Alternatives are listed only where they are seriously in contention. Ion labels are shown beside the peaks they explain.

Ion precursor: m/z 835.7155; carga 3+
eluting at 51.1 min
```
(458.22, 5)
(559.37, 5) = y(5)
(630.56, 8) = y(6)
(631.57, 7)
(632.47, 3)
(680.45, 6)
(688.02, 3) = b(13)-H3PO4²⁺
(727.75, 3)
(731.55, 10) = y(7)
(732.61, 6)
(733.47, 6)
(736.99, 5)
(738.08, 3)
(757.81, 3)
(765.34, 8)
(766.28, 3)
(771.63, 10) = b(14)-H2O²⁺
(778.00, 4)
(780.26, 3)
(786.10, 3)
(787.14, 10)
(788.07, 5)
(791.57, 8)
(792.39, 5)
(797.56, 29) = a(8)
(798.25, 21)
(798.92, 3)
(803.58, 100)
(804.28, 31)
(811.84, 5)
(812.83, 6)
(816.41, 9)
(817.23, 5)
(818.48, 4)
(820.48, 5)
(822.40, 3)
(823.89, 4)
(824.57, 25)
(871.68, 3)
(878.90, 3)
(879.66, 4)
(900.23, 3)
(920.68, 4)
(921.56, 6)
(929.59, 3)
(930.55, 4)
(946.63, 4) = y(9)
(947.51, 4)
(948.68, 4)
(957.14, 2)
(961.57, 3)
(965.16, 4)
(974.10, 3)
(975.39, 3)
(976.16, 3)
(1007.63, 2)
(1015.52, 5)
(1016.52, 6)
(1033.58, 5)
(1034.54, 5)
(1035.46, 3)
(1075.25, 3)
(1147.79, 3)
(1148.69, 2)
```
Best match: [Gln->pyro-Glu]-QKEAGLSQS[Phospho]HDDLSNTTATPSVR (confidence 0.55); else [Gln->pyro-Glu]-QKEAGLS[Phospho]QSHDDLSNTTATPSVR (confidence 0.30); else [Gln->pyro-Glu]-QKEAGLSQSHDDLS[Phospho]NTTATPSVR (confidence 0.10)

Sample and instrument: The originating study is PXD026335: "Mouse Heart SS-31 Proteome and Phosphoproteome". Species of origin: Mus musculus. Sample conditions: material: heart; extract: phosphopeptide enrichment (Fe-IMAC); method: LTQ Orbitrap Velos, CID ion trap MS/MS. The digesting enzyme was trypsin. Ion dissociation was performed by CID. Low-resolution MS/MS; allow 0.5 m/z on fragment masses.